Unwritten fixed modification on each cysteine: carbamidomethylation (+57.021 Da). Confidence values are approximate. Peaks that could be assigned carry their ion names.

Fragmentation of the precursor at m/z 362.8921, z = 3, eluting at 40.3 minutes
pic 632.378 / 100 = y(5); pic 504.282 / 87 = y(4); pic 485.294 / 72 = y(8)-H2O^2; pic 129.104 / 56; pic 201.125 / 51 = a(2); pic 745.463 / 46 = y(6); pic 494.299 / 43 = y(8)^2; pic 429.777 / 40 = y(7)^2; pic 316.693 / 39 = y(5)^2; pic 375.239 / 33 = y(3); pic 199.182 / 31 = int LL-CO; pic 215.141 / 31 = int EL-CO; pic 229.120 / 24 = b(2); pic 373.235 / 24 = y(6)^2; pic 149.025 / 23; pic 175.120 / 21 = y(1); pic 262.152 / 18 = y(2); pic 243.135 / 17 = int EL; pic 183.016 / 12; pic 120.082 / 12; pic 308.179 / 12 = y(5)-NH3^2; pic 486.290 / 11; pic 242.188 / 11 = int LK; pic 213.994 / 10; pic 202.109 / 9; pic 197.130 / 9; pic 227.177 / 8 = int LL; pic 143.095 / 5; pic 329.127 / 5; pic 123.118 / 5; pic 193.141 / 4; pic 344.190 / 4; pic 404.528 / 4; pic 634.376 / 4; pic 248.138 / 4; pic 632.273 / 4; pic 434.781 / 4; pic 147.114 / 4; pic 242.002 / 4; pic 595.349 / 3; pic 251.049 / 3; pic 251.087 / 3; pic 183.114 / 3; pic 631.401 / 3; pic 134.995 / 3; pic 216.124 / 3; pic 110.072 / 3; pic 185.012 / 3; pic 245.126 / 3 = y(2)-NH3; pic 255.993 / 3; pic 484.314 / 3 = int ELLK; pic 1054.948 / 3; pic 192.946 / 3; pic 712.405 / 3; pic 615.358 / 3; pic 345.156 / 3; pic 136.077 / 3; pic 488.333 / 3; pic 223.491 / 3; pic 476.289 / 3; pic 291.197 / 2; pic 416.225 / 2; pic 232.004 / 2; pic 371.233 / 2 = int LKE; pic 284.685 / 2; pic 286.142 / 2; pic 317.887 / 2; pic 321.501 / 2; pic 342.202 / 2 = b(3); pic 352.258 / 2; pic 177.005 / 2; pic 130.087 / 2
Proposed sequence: VELLKELSR, confident
Mods: none | Formula: C48H87N13O15 | Mass error: +9.2 ppm | Share of listed intensity explained: 73% | Protein: DNA replication licensing factor MCM4 (MCM4, P33991) | Order taken from the database: none

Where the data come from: Sample origin: Homo sapiens. Protein cleavage by trypsin. Fragmented using HCD.